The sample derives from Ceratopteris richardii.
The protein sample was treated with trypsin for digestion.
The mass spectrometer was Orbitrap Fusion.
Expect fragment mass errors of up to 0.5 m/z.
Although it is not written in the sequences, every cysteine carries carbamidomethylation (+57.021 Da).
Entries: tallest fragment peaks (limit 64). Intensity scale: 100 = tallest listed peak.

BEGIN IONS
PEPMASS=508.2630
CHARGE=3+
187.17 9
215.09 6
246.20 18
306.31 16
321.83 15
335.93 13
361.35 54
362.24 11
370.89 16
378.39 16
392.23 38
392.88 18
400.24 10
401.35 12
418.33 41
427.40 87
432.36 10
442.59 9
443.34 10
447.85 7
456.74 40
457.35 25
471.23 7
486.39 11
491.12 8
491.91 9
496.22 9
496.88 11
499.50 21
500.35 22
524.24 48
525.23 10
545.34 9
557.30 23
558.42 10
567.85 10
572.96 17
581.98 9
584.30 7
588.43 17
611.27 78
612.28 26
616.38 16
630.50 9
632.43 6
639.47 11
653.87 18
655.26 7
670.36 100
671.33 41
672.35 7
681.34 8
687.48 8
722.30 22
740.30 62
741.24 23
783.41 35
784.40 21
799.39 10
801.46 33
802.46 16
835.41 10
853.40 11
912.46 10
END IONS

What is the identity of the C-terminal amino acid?
R, that is, arginine.

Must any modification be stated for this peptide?
None.

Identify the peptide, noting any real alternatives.
AKEDLIIESYDAR (secure)

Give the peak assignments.
246.20 y2+
306.31 y5++
335.93 b6++
361.35 y3+
362.24 y3+ iso1
370.89 y6++
392.23 b7++
427.40 y7++
447.85 b8-H2O++
456.74 b8++
500.35 b9++
524.24 y4+
525.23 y4+ iso1
557.30 b5+
558.42 b5+ iso1
572.96 b10-H2O++
581.98 b10++
611.27 y5+
612.28 y5+ iso1
630.50 b11-H2O++
639.47 b11++
670.36 b6+
671.33 b6+ iso1
740.30 y6+
741.24 y6+ iso1
783.41 b7+
784.40 b7+ iso1
853.40 y7+
912.46 b8+

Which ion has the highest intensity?
m/z 670.36 is due to b6+, that is, the first 6 residues (AKEDLI), charge 1+.

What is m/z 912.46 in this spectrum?
The annotation at m/z 912.46 is b8+, which stands for the first 8 residues (AKEDLIIE), charge 1+.

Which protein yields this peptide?
Cytochrome P450 (KP509_30G051500, A0A8T2R436), residues 366 to 378 (shared; other genes: 1).